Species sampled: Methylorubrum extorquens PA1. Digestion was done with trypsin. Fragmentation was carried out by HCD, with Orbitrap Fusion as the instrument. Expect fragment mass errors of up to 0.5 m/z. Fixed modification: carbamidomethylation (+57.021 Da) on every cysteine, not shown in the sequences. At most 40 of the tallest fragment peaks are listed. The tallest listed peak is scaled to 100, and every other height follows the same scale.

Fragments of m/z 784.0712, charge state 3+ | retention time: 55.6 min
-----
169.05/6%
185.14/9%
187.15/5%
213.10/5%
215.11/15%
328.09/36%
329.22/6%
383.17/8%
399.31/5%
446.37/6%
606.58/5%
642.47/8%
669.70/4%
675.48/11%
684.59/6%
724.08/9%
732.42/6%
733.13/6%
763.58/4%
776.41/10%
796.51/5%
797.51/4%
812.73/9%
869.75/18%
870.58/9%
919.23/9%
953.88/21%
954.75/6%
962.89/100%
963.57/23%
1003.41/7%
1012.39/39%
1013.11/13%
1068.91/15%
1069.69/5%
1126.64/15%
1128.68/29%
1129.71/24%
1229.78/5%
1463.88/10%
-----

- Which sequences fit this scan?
  VDIVSVNCPHTPATYHLLSAR
How sure: very strong, 98%

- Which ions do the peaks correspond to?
  187.15 [a2], 215.11 [b2], 328.09 [b3], 399.31 [a4], 446.37 [y4], 606.58 [y11-18^2], 642.47 [y17^3], 732.42 [y13^2], 812.73 [y14^2], 869.75 [y15^2], 919.23 [y16^2], 953.88 [y17-18^2 or y17-17^2], 962.89 [y17^2], 1012.39 [y18^2], 1068.91 [y19^2], 1128.68 [y10], 1129.71 [y10+i], 1229.78 [y11], 1463.88 [y13]

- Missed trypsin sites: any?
  No missed cleavages.

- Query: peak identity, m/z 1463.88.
  m/z 1463.88 is y13: the last 13 residues (PHTPATYHLLSAR), charge 1+.

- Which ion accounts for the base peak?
  m/z 962.89: y17^2, the last 17 residues (SVNCPHTPATYHLLSAR), charge 2+.